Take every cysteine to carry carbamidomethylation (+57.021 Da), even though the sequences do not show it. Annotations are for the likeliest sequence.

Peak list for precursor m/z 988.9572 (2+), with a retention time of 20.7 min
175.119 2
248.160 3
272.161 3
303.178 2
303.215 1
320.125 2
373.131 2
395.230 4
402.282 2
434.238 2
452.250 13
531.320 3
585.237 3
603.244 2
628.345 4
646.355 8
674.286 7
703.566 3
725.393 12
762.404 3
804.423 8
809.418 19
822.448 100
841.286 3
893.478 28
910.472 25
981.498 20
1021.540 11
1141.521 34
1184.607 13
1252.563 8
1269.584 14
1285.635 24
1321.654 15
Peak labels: y1+ (175.12); y2+ (303.18); y5+ (628.35); y6+ (725.39); y7+ (822.45); y8+ (893.48); y9+ (1021.54); y10+ (1184.61); b3+ (320.13)
Peptide candidates:
1) GFDAGEDTYQAPPPVEQR (confident)
Chemical formula: C86H125N23O31
Mass error: +4.4 ppm
Intensity explained: 43%
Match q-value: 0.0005
Neutral mass: 1975.900 Da
Order not shown by the fragments: G1-D3, A4-T8, P14-E16

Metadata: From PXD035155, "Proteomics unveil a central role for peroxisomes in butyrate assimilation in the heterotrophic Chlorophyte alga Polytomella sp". Sampled organism(s): Polytomella sp. SAG 198.80. Recorded for this sample: strain: SAG 198.80; material: cells; medium: HAP medium with acetate (1 gC/L); time: exponential growth phase. The protease used was trypsin. What were the spectra measured on? Q Exactive HF.